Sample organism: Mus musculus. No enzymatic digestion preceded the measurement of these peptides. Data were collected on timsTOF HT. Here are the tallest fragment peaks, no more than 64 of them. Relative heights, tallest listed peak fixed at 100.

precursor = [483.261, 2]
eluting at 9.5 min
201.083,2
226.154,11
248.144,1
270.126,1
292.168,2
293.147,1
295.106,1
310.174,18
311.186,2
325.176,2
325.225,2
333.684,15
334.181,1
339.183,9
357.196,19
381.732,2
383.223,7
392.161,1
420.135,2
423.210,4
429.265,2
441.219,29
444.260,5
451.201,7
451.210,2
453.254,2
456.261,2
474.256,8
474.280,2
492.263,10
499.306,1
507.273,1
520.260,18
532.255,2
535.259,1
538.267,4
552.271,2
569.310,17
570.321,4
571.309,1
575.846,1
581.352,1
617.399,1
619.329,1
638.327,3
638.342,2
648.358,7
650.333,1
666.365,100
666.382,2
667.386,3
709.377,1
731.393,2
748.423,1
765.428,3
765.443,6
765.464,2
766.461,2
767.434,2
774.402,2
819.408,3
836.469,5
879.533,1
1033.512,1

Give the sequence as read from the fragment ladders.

The precursor ion at m/z 483.261 carries charge 2+, so its neutral mass is 964.507 Da.

Reading the y ions from the C-terminus, with water plus a proton (19.018) as the start:
y2 310.174: +291.156 = a gap, perhaps K + Y
y3 441.219: +131.045 = M
y4 569.310: +128.091 = K
y5 666.365: +97.055 = P
y6 765.428: +99.063 = V
y7 836.469: +71.041 = A
From the last y ion up to MH+: 129.05 = E

Together the steps give EAVPKM(291.156 Da), with each open stretch written as its mass.

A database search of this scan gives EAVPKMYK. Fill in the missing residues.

291.156 Da is YK, whose residues add up to 291.158.
The peptide's calculated mass is 964.505 Da.

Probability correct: 0.99
Fragment assignments:
226.154	int PK
292.168	y(2)-18
293.147	y(2)-17
310.174	y(2)
325.176	y(5)-17(2+)
325.225	int VPK
333.684	y(5)(2+)
357.196	int PKM
383.223	y(6)(2+)
441.219	y(3)
456.261	int VPKM
474.256	precursor-18(2+)
520.260	int PKMY
569.310	y(4)
638.327	b(6)-18
666.365	y(5)
765.428	y(6)
819.408	b(7)
836.469	y(7)